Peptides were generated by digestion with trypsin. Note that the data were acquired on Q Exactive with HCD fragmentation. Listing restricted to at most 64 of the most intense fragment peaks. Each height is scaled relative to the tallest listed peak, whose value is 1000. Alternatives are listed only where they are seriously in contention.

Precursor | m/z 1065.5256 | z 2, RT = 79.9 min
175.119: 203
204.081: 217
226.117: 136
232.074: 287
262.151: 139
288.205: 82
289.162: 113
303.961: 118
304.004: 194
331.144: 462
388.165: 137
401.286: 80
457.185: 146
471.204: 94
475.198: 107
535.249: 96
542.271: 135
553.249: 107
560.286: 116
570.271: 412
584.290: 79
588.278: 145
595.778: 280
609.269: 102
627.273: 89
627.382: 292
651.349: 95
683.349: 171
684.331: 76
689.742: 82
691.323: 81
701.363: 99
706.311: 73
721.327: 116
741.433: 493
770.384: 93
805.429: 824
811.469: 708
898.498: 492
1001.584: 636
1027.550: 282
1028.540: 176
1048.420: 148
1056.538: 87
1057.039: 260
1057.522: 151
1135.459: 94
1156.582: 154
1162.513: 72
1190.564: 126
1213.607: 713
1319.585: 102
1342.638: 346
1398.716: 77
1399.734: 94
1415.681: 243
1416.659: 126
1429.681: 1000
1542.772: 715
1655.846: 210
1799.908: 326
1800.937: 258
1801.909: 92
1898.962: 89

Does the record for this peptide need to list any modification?
Yes. Modification list: carbamidomethylation on C1.

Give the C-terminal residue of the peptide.
R, that is, arginine.

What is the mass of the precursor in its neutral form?
Result 2129.037 Da; calc: (m/z − 1.00728) × 2.

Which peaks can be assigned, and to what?
175.12 -> y1, 204.08 -> a2, 232.07 -> b2, 288.21 -> y2, 331.14 -> b3, 388.17 -> b4, 401.29 -> y3, 457.19 -> b5-18, 475.20 -> b5, 560.29 -> a6, 570.27 -> b6-18, 588.28 -> b6, 627.38 -> y5, 683.35 -> b7-18, 701.36 -> b7, 770.38 -> b8-18, 811.47 -> y7, 898.50 -> y8, 1027.55 -> y9, 1156.58 -> y10, 1213.61 -> y11, 1319.59 -> b13, 1342.64 -> y12, 1429.68 -> y13, 1542.77 -> y14, 1655.85 -> y15, 1799.91 -> y17, 1898.96 -> y18

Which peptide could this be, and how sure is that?
C[+57.0215]AVGSILSEGEESPSPELIR
Chance of being right: 0.99

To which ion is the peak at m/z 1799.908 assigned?
The ion y17 gives the peak at m/z 1799.908; it corresponds to the last 17 residues (GSILSEGEESPSPELIR), charge 1+.

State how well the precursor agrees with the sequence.
m/z calculated: 1065.5228. Resulting error: +2.6 ppm.

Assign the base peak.
At m/z 1429.681: y13, corresponding to the last 13 residues (SEGEESPSPELIR), charge 1+.